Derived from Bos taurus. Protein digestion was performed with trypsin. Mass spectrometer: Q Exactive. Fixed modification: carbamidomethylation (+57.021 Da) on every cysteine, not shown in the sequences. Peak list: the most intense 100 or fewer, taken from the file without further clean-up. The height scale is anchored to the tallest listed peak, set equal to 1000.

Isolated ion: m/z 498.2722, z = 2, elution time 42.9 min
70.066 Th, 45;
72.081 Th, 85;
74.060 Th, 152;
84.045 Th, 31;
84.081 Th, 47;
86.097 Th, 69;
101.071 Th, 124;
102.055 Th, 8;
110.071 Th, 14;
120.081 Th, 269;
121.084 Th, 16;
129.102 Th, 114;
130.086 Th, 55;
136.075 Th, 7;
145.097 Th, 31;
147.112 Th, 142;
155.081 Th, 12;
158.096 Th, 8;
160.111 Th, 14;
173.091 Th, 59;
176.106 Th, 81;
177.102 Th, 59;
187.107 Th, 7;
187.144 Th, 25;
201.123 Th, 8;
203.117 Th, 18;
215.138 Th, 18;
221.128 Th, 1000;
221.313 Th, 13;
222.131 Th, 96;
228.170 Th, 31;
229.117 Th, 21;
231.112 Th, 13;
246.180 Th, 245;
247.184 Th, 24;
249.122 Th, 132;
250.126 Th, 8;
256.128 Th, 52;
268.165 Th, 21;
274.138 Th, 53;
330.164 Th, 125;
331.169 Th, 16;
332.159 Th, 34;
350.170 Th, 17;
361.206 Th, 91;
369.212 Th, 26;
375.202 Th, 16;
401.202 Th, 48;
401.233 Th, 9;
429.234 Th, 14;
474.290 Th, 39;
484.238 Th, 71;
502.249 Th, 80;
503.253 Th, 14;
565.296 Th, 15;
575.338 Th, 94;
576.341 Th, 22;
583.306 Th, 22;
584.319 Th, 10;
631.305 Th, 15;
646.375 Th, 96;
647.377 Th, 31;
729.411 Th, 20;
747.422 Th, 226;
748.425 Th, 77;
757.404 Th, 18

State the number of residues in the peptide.
The peptide has 9 residues.

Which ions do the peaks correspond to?
72.081 = immonium V, 74.060 = a1, 84.081 = immonium K-NH3, 86.097 = immonium L/I, 120.081 = immonium F, 121.084 = immonium F isotope, 129.102 = y1-H2O, 130.086 = y1-NH3, 145.097 = internal TA-CO, 147.112 = y1, 155.081 = internal TA-H2O, 173.091 = internal TA, 187.144 = internal TL-CO, 201.123 = internal LD-CO, 215.138 = internal TL, 221.128 = a2, 222.131 = a2 isotope, 228.170 = y2-H2O, 229.117 = internal LD, 231.112 = b2-H2O, 246.180 = y2, 247.184 = y2 isotope, 249.122 = b2, 250.126 = b2 isotope, 256.128 = internal TAT-H2O, 274.138 = internal TAT, 330.164 = internal TLD, 331.169 = internal TLD isotope, 332.159 = b3-H2O, 350.170 = b3, 361.206 = y3, 401.202 = internal ATLD, 429.234 = internal TLDV, 474.290 = y4, 575.338 = y5, 576.341 = y5 isotope, 646.375 = y6, 647.377 = y6 isotope, 729.411 = y7-H2O, 747.422 = y7, 748.425 = y7 isotope

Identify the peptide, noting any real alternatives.
TFTATLDVK
ID confidence: 99%

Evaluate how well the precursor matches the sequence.
Error in ppm: -3.7 (calculated m/z 498.2740).

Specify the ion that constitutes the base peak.
Ion a2 is the peak at m/z 221.128: the first 2 residues (TF), charge 1+, minus CO.